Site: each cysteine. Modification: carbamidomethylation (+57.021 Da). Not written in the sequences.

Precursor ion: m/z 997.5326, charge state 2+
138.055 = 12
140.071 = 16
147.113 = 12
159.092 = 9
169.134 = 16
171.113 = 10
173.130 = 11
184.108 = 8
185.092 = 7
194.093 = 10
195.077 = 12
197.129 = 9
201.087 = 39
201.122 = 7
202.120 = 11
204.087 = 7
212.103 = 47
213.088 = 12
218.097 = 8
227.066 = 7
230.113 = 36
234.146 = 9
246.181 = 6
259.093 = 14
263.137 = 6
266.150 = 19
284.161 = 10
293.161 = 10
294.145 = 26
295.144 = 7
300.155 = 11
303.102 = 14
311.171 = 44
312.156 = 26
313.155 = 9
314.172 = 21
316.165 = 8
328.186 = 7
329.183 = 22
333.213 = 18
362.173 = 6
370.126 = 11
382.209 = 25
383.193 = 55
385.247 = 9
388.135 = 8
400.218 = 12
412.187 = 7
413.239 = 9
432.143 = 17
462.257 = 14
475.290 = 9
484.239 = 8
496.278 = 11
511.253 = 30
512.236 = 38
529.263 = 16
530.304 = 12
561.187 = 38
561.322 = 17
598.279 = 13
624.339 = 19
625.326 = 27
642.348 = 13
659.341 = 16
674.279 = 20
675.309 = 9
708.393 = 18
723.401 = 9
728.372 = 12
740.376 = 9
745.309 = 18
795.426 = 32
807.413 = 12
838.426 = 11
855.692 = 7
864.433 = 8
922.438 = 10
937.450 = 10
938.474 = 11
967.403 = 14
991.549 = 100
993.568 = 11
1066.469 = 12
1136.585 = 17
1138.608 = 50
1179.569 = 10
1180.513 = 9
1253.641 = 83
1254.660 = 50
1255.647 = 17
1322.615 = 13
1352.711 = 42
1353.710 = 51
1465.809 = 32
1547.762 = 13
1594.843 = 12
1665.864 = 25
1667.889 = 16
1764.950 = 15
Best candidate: QTVAELVDFPVSFVESVK
ID confidence: 99%
Formula: C92H144N20O29
Calculated monoisotopic mass: 1993.0408 Da
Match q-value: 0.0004
Specificity: one end was not made by the enzyme
Order taken from the database: Q1-T2, P10-V11
Annotation:
y1 +K 147.113
y2 +V 246.181
y3 +S 333.213
y4 +E 462.257
y5 +V 561.322
y6 +F 708.393
y7 +S 795.426
y9 +PV 991.549
y9++ 496.278
y10 +F 1138.608
y11 +D 1253.641
y12 +V 1352.711
y13 +L 1465.809
y14 +E 1594.843
y15 +A 1665.864
y16 +V 1764.950
b2 +QT 230.113
b3 +V 329.183
b4 +A 400.218
b5 +E 529.263
b6 +L 642.348
b2-H2O 212.103
b2-NH3 213.088
b3-H2O 311.171
b3-NH3 312.156
b4-H2O 382.209
b4-NH3 383.193
b5-H2O 511.253
b5-NH3 512.236
b6-H2O 624.339
b6-NH3 625.326
b7-H2O 723.401
b8-H2O 838.426
a2 202.120
int PV-CO 169.134
int VA 171.113
int TV-CO 173.130
int PV 197.129
int AE 201.087
int TV 201.122
int PVS-H2O 266.150
int PVS 284.161
int VAE 300.155
int AEL 314.172
int LVD 328.186
int VDF 362.173
int VAEL 413.239
int PVSFVE 659.341
y12 13C 1353.710

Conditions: The proteins had been digested by trypsin. Ion dissociation was performed by HCD.